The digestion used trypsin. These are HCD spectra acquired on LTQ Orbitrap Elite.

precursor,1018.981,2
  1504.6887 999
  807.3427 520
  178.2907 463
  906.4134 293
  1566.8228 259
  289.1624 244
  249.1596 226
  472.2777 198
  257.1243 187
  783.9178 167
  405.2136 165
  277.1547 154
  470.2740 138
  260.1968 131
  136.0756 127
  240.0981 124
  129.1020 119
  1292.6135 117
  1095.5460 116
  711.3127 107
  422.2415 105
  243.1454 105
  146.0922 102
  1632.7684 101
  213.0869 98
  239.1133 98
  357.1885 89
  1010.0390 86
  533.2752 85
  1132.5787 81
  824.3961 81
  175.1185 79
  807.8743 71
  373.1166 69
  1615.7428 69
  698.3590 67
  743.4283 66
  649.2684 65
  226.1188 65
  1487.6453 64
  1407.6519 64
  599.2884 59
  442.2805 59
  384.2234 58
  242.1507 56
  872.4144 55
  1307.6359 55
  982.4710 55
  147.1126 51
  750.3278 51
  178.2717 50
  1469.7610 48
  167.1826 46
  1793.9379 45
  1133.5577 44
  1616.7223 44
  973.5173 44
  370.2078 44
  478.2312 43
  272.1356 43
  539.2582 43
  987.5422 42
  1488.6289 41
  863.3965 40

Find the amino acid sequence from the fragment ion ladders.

Charge 2+ and m/z 1018.981 put the neutral mass of the precursor at 2035.947 Da.

y series, read from the C-terminus, beginning at water plus a proton (19.018):
y1 175.1185: +156.1007 = R
y2 289.1624: +114.0439 = N
y? 649.2684: +360.1060 = residues left unassigned
y? 750.3278: +101.0594 = T
y? 807.3427: +57.0149 = G
y? 906.4134: +99.0707 = V
y? 1132.5787: +226.1653 = perhaps L/I + L/I
y? 1292.6135: +160.0348 = C(+57.02)
y? 1407.6519: +115.0384 = D
y? 1504.6887: +97.0368 = P
Subtracting the last y ion from MH+: 532.27 = residues left unassigned

For the b series, read from the N-terminus and start from a proton (1.007):
b2 277.1547: +276.1474 = a gap that may be L/I + Y (this step gives no order)
b3 405.2136: +128.0589 = Q
b4 533.2752: +128.0616 = Q

The steps fix {276.1474}QQPDC[Carbamidomethyl]{226.1653}VGT{360.1060}NR, where a mass stands for residues that they leave open.

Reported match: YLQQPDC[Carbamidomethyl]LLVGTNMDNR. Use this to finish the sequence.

276.1474 = YL (calculated 276.147)
226.1653 = LL (calculated 226.168)
360.1060 = NMD (calculated 360.110)
Peptide mass: 2035.946 Da (calculated).

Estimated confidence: 0.99
Fragment assignments:
  136.0756 imm Y
  175.1185 y1
  213.0869 internal-PD
  226.1188 internal-QP
  242.1507 internal-LQ
  249.1596 a2
  257.1243 internal-QQ
  272.1356 y2-17
  277.1547 b2
  289.1624 y2
  370.2078 internal-LQQ
  373.1166 internal-PDC[Carbamidomethyl]
  405.2136 b3
  533.2752 b4
  599.2884 internal-PDC[Carbamidomethyl]LL
  649.2684 y5
  698.3590 internal-PDC[Carbamidomethyl]LLV
  750.3278 y6
  807.3427 y7
  807.8743 y14-18^2
  906.4134 y8
  1132.5787 y10
  1292.6135 y11
  1407.6519 y12
  1487.6453 y13-17
  1504.6887 y13
  1615.7428 b14-18
  1632.7684 y14
Likely also present: NKNLPPQEQMISALPDIK (2+), giving y1 147.1126, b2 243.1454, y2 260.1968, b3 357.1885, b4 470.2740, y4 472.2777, y7 743.4283, y13 1469.7610, y14 1566.8228, y16 1793.9379